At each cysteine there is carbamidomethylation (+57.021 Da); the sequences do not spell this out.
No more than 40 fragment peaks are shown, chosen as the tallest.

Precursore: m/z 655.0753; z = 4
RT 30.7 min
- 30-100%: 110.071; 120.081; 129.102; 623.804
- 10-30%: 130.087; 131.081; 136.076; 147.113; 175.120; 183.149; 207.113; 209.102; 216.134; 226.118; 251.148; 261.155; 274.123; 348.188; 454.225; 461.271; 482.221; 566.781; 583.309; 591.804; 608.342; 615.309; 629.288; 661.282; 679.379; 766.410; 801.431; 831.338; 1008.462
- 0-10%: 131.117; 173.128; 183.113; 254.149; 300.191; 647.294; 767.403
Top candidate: LCAHFSDQGPAHLTTSKSAFLSNK, 99%
Formula: C114H177N33O36S
Error: -1.3 ppm
Intensity explained: 66%
Neutral mass: 2616.272 Da
Assignments:
110.07 immonium H
120.08 immonium F
129.10 y1-H2O
130.09 y1-NH3
131.08 y2 2+
147.11 y1
209.10 int AH
216.13 int SK
226.12 int GPA
251.15 int HL
261.16 y2
274.12 b2
348.19 y3
454.23 a4
461.27 y4
482.22 b4
583.31 y11-H2O 2+
608.34 y5
629.29 b5
679.38 y6
766.41 y7
801.43 y15 2+
831.34 b7

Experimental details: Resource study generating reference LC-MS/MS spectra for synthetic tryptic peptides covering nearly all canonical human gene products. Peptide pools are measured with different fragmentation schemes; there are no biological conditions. Recorded for this sample: run type: standard. Peptide fragmentation: HCD. No biological sample was used; the peptides were synthesised.